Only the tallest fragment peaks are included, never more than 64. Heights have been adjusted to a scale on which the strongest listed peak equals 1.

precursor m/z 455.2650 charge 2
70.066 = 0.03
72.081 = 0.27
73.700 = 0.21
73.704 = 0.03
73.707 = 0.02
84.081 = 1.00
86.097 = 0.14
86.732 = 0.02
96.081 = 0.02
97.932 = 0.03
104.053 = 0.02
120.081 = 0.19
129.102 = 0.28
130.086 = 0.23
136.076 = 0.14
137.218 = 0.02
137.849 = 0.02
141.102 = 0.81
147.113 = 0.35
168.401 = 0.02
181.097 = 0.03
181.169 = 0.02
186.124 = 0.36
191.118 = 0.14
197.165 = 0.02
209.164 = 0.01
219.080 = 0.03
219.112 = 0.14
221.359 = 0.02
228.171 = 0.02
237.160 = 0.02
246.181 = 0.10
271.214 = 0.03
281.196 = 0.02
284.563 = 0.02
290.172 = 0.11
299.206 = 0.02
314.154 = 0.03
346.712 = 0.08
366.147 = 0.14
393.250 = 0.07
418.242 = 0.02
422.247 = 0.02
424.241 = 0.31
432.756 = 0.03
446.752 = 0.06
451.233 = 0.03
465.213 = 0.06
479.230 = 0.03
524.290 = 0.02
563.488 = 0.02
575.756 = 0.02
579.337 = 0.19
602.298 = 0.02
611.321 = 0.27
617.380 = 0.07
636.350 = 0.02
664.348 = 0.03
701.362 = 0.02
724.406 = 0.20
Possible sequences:
#1 K[Carbamidomethyl]ISMFVK, 0.50
#2 [Carbamidomethyl]-KISMFVK, 0.35
Source protein: Vitellogenin (NEMVEDRAFT_v1g205229, A7S177)
Protein positions: 838-844
Identified fragments (top candidate):
72.08: imm. V
84.08: imm. K-17
86.10: imm. L/I
104.05: imm. M
120.08: imm. F
129.10: y1-18
130.09: y1-17
147.11: y1
228.17: y2-18
246.18: y2
271.21: a2
281.20: b2-18
299.21: b2
366.15: internal SMF
393.25: y3
446.75: precursor-17(2+)
465.21: internal SMFV
479.23: internal ISMF
524.29: y4
611.32: y5
636.35: a5
664.35: b5
724.41: y6

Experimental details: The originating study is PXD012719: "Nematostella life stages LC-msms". The sample was obtained from Nematostella vectensis. Proteolysis: trypsin. Instrument: Q Exactive, HCD.